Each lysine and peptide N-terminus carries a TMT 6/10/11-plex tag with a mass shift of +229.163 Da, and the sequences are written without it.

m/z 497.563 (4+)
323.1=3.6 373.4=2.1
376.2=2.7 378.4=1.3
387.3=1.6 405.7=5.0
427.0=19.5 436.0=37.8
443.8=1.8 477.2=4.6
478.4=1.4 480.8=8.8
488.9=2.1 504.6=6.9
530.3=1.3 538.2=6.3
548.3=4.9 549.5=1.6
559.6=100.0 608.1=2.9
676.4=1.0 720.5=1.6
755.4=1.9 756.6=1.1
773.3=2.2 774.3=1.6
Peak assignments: 376.2 y1, 477.2 y2, 548.3 y3, 773.3 y5, 436.0 y6²⁺, 559.6 b7²⁺, 427.0 b4²⁺ or y6-H2O²⁺, 478.4 y2 iso1
Proposed peptide: KPAPPPAPPQATK
Conf.: confident
Competing matches: nothing close
Mods: only the fixed ones | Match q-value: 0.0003 | Protein: Zinc finger CCCH domain-containing protein 18 (ZC3H18, Q86VM9) | Taxon: Homo sapiens | Measured neutral mass: 1986.223 Da

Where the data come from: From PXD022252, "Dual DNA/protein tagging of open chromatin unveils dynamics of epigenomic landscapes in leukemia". The sample analysed here came from Homo sapiens. The study introduces iDAPT, a combined transposase/peroxidase method that tags DNA and proteins at accessible chromatin, and uses iDAPT-MS to identify proteins bound to open chromatin. It was applied to human leukemia cell lines, including granulocytic differentiation of acute promyelocytic leukemia cells. Conditions are multiplexed by TMT labelling within each run. Proteins were cut into peptides with trypsin. Instrument used: LTQ Orbitrap. Fragmentation used: CID. Fragment tolerance: 0.5 m/z.